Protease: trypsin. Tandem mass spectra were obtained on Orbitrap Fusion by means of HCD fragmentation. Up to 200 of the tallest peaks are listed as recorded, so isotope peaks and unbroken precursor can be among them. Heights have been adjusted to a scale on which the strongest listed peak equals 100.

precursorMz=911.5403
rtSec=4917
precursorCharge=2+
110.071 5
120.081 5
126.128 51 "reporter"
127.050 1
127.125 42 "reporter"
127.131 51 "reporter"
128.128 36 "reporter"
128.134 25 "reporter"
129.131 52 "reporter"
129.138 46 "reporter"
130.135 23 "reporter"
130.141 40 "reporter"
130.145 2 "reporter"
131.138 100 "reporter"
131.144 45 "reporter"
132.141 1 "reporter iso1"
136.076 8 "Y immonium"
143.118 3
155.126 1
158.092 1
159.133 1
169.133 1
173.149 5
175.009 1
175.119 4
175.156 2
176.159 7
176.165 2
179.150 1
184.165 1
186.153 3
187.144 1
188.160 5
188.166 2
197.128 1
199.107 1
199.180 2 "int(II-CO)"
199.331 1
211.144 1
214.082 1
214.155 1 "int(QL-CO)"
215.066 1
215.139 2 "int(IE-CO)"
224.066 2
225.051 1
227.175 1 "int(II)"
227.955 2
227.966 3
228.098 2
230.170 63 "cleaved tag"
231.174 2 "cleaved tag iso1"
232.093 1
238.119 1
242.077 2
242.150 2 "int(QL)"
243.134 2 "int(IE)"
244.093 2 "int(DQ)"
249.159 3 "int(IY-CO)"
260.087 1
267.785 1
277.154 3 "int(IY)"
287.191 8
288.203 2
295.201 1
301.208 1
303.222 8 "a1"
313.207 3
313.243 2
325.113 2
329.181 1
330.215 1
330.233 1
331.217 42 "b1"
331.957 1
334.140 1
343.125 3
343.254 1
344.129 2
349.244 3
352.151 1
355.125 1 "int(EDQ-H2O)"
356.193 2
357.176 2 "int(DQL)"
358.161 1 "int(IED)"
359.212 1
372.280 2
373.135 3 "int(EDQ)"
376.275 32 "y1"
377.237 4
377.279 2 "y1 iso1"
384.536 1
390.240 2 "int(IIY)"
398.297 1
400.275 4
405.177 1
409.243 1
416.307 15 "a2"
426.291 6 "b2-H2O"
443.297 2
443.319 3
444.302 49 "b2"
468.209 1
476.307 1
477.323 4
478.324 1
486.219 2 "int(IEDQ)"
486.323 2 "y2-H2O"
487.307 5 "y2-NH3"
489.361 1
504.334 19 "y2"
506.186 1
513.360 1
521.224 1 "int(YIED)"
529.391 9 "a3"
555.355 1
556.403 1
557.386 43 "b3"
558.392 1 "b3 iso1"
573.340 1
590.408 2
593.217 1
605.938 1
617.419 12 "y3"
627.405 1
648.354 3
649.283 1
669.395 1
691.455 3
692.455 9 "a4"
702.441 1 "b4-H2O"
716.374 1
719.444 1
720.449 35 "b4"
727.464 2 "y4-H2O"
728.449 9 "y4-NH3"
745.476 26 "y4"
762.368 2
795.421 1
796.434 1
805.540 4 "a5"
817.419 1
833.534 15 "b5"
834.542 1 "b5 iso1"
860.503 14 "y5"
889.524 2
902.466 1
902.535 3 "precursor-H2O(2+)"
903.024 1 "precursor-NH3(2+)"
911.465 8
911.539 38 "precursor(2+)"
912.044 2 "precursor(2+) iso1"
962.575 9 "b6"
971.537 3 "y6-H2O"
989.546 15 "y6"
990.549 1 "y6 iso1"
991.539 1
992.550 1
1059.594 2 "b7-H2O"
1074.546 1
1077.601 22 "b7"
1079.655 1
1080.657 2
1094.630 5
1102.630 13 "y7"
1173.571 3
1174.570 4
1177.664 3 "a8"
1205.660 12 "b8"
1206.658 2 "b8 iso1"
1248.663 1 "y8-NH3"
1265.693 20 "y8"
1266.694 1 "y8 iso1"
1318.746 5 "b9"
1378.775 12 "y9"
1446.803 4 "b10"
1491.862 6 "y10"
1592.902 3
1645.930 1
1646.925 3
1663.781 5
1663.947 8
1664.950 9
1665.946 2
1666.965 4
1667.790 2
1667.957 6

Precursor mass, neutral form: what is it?
1821.066 Da, calculated as (m/z − 1.00728) × 2.

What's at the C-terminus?
K = lysine.

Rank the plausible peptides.
  (tmt)-TIIYIEDQLQK(tmt)	99%

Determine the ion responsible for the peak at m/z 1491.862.
The peak at m/z 1491.862 is y10: the last 10 residues (IIYIEDQLQK), charge 1+.

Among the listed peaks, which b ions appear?
b1, b2, b3, b4, b5, b6, b7, b8, b9 and b10.